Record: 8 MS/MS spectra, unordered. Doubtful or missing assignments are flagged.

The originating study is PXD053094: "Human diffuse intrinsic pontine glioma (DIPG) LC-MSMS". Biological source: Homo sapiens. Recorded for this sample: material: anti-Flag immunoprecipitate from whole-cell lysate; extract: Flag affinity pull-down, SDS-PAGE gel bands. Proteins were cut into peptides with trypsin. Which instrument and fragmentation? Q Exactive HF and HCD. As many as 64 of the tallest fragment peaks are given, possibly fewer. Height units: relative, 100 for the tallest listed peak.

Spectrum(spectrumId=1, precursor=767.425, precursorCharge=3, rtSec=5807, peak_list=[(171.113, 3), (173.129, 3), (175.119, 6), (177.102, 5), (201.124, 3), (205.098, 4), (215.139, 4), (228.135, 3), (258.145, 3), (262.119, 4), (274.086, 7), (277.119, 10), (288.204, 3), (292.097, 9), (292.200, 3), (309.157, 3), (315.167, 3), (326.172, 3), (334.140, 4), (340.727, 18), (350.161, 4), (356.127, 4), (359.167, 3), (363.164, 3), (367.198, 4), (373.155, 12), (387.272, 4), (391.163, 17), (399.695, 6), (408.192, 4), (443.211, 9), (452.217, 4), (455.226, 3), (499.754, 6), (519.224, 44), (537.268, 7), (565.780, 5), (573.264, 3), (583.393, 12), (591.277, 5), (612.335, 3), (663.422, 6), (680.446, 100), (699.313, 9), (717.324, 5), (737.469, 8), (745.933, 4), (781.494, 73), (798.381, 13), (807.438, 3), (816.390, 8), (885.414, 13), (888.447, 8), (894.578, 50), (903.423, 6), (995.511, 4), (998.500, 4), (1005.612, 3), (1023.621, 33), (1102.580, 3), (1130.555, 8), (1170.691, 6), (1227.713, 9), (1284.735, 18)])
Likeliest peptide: [Carbamidomethyl]-M[Oxidation]SVQPTVSLGGFEITPPVVLR [doubtful]
Observed mass: 2299.253 Da
Identified fragments:
* 171.113 = int. LG
* 173.129 = int. TV-CO
* 175.119 = y1+
* 177.102 = int. GF-CO
* 201.124 = int. TV
* 205.098 = int. GF
* 215.139 = int. IT
* 228.135 = int. VQ
* 258.145 = int. SLG
* 262.119 = int. GGF
* 274.086 = b2-H2O+
* 277.119 = int. FE
* 288.204 = y2+
* 292.097 = b2+
* 292.200 = y5++
* 315.167 = int. SVQ
* 334.140 = int. GFE
* 340.727 = y6++
* 373.155 = b3-H2O+
* 387.272 = y3+
* 391.163 = b3+
* 455.226 = b4-CH4SO+
* 519.224 = b4+
* 583.393 = y5+
* 663.422 = y6-NH3+
* 680.446 = y6+
* 699.313 = b6-H2O+
* 717.324 = b6+
* 781.494 = y7+
* 798.381 = b7-H2O+
* 816.390 = b7+
* 885.414 = b8-H2O+
* 894.578 = y8+
* 903.423 = b8+
* 998.500 = b9-H2O+
* 1005.612 = y9-H2O+
* 1023.621 = y9+
* 1130.555 = b11+
* 1170.691 = y10+
* 1227.713 = y11+
* 1284.735 = y12+

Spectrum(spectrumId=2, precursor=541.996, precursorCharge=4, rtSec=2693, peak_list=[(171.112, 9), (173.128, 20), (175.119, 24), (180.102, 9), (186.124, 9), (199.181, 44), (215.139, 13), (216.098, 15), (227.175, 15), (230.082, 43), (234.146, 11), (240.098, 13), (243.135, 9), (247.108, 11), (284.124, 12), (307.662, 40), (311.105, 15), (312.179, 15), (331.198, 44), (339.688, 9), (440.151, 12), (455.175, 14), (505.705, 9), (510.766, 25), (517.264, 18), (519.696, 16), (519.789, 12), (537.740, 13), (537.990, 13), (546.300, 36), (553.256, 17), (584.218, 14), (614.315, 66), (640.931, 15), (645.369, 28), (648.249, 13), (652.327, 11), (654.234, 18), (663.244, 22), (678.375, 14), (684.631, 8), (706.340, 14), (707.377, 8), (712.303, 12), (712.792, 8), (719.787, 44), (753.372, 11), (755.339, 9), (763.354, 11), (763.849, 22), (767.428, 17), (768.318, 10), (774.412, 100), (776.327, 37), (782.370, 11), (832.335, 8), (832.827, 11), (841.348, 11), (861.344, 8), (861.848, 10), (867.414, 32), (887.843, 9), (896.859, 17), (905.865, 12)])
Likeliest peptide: ILEQEEEEEQAGKPGEPSK, carrying a calcium ion in place of two protons (+37.947 Da) at an undetermined site [tentative]
Observed mass: 2163.955 Da
Identified fragments:
* 199.181 = a2+
* 227.175 = b2+
* 234.146 = y2+
* 284.124 = int. PGE
* 307.662 = y6++
* 331.198 = y3+
* 517.264 = y5+
* 537.740 = precursor-NH3++++
* 537.990 = precursor-NH3++++ isotope
* 614.315 = y6+
* 684.631 = y18+++
* 712.303 = y13++
* 768.318 = y14-NH3++
* 776.327 = b13++
* 832.335 = y15-H2O++
* 832.827 = y15-NH3++
* 841.348 = y15++
* 896.859 = y16-NH3++

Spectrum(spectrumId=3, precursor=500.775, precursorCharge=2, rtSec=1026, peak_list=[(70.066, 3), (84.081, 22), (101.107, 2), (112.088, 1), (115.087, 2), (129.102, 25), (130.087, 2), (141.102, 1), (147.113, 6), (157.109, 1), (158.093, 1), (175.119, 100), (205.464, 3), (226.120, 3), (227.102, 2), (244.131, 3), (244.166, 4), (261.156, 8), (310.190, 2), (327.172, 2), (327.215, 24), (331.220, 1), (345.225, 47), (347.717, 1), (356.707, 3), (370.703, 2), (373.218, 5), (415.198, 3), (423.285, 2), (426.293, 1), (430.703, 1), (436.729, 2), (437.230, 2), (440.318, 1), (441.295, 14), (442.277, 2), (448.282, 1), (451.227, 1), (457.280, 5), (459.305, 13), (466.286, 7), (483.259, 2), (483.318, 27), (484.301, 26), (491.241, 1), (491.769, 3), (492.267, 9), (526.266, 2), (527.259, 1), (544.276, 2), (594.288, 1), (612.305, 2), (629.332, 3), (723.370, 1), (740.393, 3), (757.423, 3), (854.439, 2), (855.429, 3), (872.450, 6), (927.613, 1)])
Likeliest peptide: KDKD[Carbamidomethyl]PVNK [leaning]
Observed mass: 999.535 Da
Identified fragments:
* 70.066 = immonium P
* 84.081 = immonium K-NH3
* 101.107 = a1+
* 129.102 = y1-H2O+
* 130.087 = y1-NH3+
* 147.113 = y1+
* 226.120 = b2-H2O+
* 227.102 = b2-NH3+
* 244.131 = b2+
* 261.156 = y2+
* 370.703 = b6++
* 436.729 = y7++
* 457.280 = y4+
* 491.769 = precursor-H2O++
* 492.267 = precursor-NH3++
* 526.266 = b4-H2O+
* 544.276 = b4+
* 612.305 = y5-NH3+
* 629.332 = y5+
* 723.370 = b6-NH3+
* 740.393 = b6+
* 757.423 = y6+
* 854.439 = b7+
* 855.429 = y7-NH3+
* 872.450 = y7+

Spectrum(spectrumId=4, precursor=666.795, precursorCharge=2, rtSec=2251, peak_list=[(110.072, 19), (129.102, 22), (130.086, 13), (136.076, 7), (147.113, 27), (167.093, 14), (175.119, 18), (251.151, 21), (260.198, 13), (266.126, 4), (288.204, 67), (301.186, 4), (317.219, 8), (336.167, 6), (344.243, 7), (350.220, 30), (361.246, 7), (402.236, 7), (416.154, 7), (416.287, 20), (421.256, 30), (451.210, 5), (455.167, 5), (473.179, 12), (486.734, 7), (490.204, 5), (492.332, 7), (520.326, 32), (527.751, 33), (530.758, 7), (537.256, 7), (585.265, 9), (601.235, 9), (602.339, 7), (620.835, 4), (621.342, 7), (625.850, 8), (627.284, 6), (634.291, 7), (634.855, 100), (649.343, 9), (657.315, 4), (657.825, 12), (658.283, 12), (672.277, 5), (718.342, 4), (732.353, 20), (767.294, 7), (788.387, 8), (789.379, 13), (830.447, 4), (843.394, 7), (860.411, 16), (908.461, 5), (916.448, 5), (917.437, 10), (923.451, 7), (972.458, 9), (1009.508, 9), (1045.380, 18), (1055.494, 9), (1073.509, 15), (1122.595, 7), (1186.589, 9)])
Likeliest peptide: YDH[Carbamidomethyl]QAEEDLR [leaning]
Observed mass: 1331.575 Da
Identified fragments:
* 110.072 = immonium H
* 136.076 = immonium Y
* 175.119 = y1+
* 288.204 = y2+
* 455.167 = b3-H2O+
* 473.179 = b3+
* 527.751 = y8++
* 585.265 = y9++
* 601.235 = b4+
* 658.283 = precursor-NH3++
* 672.277 = b5+
* 732.353 = y6+
* 843.394 = y7-NH3+
* 860.411 = y7+
* 1045.380 = b8+

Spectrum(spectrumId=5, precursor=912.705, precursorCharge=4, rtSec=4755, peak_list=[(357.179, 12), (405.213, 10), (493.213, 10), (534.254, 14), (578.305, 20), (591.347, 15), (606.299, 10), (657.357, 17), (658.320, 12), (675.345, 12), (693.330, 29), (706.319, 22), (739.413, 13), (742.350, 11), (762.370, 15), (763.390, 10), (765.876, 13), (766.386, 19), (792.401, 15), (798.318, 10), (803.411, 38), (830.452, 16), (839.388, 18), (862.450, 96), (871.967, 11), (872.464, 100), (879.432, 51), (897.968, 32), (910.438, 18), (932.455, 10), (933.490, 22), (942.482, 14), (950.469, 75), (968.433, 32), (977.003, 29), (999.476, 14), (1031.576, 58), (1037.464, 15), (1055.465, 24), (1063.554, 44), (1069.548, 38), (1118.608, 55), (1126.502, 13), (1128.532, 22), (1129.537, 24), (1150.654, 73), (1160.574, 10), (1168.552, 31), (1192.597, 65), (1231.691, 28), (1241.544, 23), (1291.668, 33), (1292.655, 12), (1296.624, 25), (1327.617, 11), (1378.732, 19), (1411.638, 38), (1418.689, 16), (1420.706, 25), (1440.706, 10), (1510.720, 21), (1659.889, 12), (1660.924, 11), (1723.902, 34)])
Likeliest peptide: GISEDSHLESLQDVGQSAAPTFM[Oxidation]ISPE[Methyl]TVTGTGKK [leaning]
Observed mass: 3646.791 Da
Identified fragments:
* 357.179 = int. LQD
* 493.213 = int. PTFM[Oxidation]
* 591.347 = y6+
* 606.299 = int. PTFM[Oxidation]I
* 693.330 = int. PTFM[Oxidation]IS
* 706.319 = b13++
* 763.390 = y14++
* 830.452 = y16-CH4SO++
* 839.388 = b8+
* 862.450 = y16++
* 897.968 = y17++
* 933.490 = y18++
* 968.433 = b9+
* 977.003 = y19++
* 1031.576 = y10+
* 1037.464 = b10-H2O+
* 1055.465 = b10+
* 1069.548 = y21++
* 1118.608 = y11+
* 1168.552 = b11+
* 1231.691 = y12+
* 1296.624 = b12+
* 1378.732 = y13+
* 1411.638 = b13+
* 1510.720 = b14+
* 1659.889 = y16-CH4SO+
* 1723.902 = y16+

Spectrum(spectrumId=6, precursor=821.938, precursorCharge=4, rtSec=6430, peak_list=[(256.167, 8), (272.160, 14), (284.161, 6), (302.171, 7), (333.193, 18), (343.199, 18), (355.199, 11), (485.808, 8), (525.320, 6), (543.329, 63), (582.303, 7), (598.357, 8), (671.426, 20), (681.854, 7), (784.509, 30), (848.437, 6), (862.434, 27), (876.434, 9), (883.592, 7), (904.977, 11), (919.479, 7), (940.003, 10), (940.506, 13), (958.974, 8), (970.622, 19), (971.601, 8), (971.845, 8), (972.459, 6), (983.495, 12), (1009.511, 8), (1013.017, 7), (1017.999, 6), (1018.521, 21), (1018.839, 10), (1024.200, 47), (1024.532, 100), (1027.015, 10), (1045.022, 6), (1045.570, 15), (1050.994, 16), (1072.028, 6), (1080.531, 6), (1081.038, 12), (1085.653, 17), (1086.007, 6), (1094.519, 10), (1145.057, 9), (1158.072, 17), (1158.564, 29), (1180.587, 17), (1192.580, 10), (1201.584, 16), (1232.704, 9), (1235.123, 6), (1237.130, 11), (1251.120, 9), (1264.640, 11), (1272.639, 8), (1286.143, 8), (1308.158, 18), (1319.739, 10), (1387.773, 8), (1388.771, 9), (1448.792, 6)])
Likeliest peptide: unknown
Observed mass: 3283.723 Da

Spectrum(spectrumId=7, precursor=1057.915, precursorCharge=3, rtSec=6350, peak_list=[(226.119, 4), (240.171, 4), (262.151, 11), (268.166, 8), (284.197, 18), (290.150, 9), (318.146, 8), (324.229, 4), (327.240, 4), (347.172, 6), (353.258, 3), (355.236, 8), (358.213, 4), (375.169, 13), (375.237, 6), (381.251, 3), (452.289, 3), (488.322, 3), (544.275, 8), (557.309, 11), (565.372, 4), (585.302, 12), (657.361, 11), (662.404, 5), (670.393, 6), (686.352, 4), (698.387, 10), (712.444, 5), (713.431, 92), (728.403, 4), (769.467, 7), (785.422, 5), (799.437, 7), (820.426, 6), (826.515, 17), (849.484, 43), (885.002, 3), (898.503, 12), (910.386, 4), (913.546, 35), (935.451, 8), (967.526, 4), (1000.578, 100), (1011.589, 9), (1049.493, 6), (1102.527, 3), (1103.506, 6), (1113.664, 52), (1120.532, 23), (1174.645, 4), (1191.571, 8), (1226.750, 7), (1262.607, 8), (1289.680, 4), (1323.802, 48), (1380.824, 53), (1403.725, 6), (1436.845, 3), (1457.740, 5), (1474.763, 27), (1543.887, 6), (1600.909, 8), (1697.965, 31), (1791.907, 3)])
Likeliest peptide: LVAAPLFE[Carbamidomethyl]LYDNAPGYGPIISSLPQLLSR [leaning]
Observed mass: 3170.723 Da
Identified fragments:
* 226.119 = int. PQ
* 262.151 = y2+
* 268.166 = int. GPI
* 284.197 = b3+
* 318.146 = int. PGY
* 324.229 = int. PII
* 327.240 = a4+
* 355.236 = b4+
* 358.213 = y3-NH3+
* 375.169 = int. PGYG
* 375.237 = y3+
* 381.251 = int. GPII
* 452.289 = b5+
* 488.322 = y4+
* 544.275 = int. PLFE[Carbamidomethyl]
* 565.372 = b6+
* 585.302 = int. PGYGPI
* 657.361 = int. PLFE[Carbamidomethyl]L
* 662.404 = y12++
* 712.444 = b7+
* 713.431 = y6+
* 820.426 = int. PLFE[Carbamidomethyl]LY
* 826.515 = y7+
* 849.484 = y16++
* 885.002 = y17++
* 898.503 = b8+
* 913.546 = y8+
* 1000.578 = y9+
* 1011.589 = b9+
* 1113.664 = y10+
* 1174.645 = b10+
* 1226.750 = y11+
* 1289.680 = b11+
* 1323.802 = y12+
* 1380.824 = y13+
* 1403.725 = b12+
* 1457.740 = b13-NH3+
* 1474.763 = b13+
* 1543.887 = y14+
* 1600.909 = y15+
* 1697.965 = y16+
* 1791.907 = b16+

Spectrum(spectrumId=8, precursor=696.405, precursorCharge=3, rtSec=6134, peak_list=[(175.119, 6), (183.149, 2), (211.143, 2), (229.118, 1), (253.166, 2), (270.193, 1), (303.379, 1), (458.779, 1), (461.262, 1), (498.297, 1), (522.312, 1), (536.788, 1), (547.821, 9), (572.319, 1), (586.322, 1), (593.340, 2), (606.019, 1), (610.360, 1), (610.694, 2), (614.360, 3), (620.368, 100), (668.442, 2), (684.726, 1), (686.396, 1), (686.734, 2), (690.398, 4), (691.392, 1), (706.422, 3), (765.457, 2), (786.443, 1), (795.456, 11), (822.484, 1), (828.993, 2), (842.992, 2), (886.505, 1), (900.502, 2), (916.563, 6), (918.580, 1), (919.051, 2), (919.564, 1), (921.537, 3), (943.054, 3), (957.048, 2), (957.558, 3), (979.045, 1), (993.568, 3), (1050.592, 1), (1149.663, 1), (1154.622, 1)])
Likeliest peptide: no reliable match
Observed mass: 2086.193 Da